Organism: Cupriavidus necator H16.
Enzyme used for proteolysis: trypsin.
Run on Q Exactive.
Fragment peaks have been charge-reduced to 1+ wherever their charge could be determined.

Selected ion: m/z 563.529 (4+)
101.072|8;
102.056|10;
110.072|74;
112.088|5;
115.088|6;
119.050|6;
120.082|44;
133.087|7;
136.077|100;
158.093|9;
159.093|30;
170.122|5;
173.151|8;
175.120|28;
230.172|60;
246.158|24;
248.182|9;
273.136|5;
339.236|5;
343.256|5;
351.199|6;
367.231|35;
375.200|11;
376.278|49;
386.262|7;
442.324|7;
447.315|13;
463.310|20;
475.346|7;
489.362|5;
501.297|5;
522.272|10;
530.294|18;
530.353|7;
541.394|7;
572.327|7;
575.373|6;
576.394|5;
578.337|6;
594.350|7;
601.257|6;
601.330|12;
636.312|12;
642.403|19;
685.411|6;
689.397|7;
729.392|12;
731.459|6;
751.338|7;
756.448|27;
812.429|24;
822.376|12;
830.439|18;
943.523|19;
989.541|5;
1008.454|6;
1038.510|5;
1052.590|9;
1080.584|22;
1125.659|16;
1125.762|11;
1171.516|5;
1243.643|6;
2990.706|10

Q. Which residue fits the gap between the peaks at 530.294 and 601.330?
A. It works out to 71.036, which fits alanine (A) (residue mass 71.037).

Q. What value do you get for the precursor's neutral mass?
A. 2250.087 Da [(m/z − 1.00728) × 4].

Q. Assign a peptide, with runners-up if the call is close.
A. [TMT6plex]-HYAQTLHYWADNFEAR
Certainty: 0.99

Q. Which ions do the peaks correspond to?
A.
175.120  y1
246.158  y2
375.200  y3
522.272  y4
636.312  y5
751.338  y6
822.376  y7
1008.454  y8
1171.516  y9
367.231  b1
530.294  b2
601.330  b3
729.392  b4
830.439  b5
943.523  b6
1080.584  b7
1243.643  b8
158.093  y1-NH3
812.429  b5-H2O
339.236  a1
1052.590  a7
101.072  Imm-Q
102.056  Imm-E
110.072  Imm-H
112.088  Imm-R-NH3
120.082  Imm-F
136.077  Imm-Y
159.093  Imm-W
230.172  intact tag